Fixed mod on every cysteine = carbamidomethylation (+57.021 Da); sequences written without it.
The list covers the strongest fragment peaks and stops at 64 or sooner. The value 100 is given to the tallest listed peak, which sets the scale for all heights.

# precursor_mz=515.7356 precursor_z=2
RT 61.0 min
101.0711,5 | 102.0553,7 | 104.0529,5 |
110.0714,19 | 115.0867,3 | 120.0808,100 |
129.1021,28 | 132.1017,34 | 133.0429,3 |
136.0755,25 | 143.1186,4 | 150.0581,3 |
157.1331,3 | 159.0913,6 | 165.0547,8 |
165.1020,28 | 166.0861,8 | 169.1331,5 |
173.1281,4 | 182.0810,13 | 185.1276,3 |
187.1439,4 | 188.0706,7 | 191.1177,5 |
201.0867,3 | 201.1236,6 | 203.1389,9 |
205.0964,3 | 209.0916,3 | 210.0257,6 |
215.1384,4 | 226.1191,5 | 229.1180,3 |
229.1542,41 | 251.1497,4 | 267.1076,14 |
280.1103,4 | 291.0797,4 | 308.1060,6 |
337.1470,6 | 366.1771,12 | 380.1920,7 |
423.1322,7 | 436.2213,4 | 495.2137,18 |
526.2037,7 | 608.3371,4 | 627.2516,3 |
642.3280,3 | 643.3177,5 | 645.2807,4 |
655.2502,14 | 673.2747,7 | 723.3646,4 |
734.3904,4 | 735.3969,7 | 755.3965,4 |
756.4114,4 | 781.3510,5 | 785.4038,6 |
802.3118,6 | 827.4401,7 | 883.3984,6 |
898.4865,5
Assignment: FCDIHEPL
Conf.: 0.99
Modifications: only the fixed ones; Calculated monoisotopic mass: 1029.4590 Da; Mass error: -2.2 ppm; Protein match: Lysocardiolipin acyltransferase 1 (LCLAT1, Q6UWP7); Position in protein: 189-196; Measured neutral mass: 1029.457 Da; Residues whose order the peaks leave open: I4-H5
Ion assignments:
  132.1017 y1
  229.1542 y2
  608.3371 y5
  723.3646 y6
  883.3984 y7
  308.1060 b2
  423.1322 b3
  673.2747 b5
  802.3118 b6
  280.1103 a2
  645.2807 a5
  201.1236 DI-CO internal
  229.1180 DI internal
  251.1497 IH internal
  267.1076 HE internal
  366.1771 DIH internal
  380.1920 IHE internal
  526.2037 CDIH internal
  102.0553 immonium E
  110.0714 immonium H
  120.0808 immonium F
  133.0429 immonium C(cam)

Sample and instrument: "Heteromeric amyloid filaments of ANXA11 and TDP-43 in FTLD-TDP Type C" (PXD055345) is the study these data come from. This sample is of Homo sapiens origin. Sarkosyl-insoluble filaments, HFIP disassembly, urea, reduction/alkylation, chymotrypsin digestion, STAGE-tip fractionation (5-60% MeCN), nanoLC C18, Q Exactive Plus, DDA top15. Recorded for this sample: material: prefrontal cortex, sarkosyl-insoluble filament extract; clinical group: FTLD-TDP type C; extract: sarkosyl-insoluble, chymotrypsin digest; fraction: 1. The sample was digested using chymotrypsin. Acquisition: HCD on Q Exactive Plus.